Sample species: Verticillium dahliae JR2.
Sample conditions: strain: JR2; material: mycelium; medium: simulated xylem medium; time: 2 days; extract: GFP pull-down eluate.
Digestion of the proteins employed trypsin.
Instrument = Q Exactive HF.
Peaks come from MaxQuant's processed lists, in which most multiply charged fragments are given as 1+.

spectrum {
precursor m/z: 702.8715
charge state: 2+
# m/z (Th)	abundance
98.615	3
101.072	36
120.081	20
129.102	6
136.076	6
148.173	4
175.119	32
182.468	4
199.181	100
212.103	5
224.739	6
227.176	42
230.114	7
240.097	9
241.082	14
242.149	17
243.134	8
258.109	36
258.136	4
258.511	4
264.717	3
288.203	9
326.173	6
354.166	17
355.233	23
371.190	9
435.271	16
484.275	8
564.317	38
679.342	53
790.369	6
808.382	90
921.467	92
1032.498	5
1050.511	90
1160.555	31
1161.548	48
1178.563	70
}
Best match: LLQELEDEFLR
Conf.: 99%
Other candidates: none close
Elemental formula: C63H101N15O21
Precursor error: -0.9 ppm
Intensity explained: 91%
Cleavages seen: 9 of 10
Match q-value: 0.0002
Observed mass: 1403.728 Da
Peak assignments:
mz,ion
101.072,Imm-Q
120.081,Imm-F
175.119,y1
199.181,a2
227.176,b2
230.114,int QE-CO
240.097,int QE-H2O
242.149,int LQ
243.134,int EL
258.109,int QE
288.203,y2
355.233,b3
371.190,int LQE
435.271,y3
484.275,b4
564.317,y4
679.342,y5
790.369,y6-H2O
808.382,y6
921.467,y7
1032.498,y8-H2O
1050.511,y8
1160.555,y9-H2O
1161.548,y9-NH3
1178.563,y9